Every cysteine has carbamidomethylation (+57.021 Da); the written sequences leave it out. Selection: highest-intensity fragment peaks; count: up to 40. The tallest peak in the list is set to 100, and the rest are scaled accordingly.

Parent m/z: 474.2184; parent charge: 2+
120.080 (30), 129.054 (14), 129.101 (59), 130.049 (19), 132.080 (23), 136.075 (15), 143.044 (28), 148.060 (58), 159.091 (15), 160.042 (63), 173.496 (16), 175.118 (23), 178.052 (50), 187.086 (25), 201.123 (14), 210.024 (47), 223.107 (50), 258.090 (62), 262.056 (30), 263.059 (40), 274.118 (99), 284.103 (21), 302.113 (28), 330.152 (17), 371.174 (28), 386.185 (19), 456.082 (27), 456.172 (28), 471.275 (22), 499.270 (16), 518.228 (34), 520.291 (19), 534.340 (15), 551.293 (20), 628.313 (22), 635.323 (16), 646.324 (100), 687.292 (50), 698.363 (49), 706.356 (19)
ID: DWKPCIE
Match confidence: fairly high
Next best: none close
PTMs: only the fixed ones | Calculated mass: 946.4219 Da | Error: +0.4 ppm | Backbone bonds with an ion: 4 of 6 | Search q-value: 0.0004 | Precursor neutral mass: 946.422 Da | Termini: one end was not made by the enzyme | Stretches of unproven order: D1-W2, P4-C5
Fragment matches:
ion	m/z
y5	646.324
a2	274.118
y1	148.060
b5	687.292
y4	518.228
b2	302.113
internal-PCI	371.174
y5-H2O	628.313
b2-H2O	284.103
y1-H2O	130.049
internal-KPC	386.185
internal-KPCI	499.270
imm. W	159.091

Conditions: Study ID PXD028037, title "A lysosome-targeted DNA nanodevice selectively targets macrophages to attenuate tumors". The sample was taken from Mus musculus. The study asks why tumor-associated macrophages cross-present antigens poorly, linking this to hyperactive lysosomal cysteine protease activity, and tests a lysosome-targeted DNA nanodevice (E64-DNA) that inhibits these proteases in mouse tumor models. Proteomics compared whole-cell lysates of M1 and M2 bone marrow-derived macrophages and sorted M1-like and M2-like tumor-associated macrophages. Peptides were generated by digestion with trypsin. Instrument: Orbitrap Fusion Lumos (fragmentation by HCD).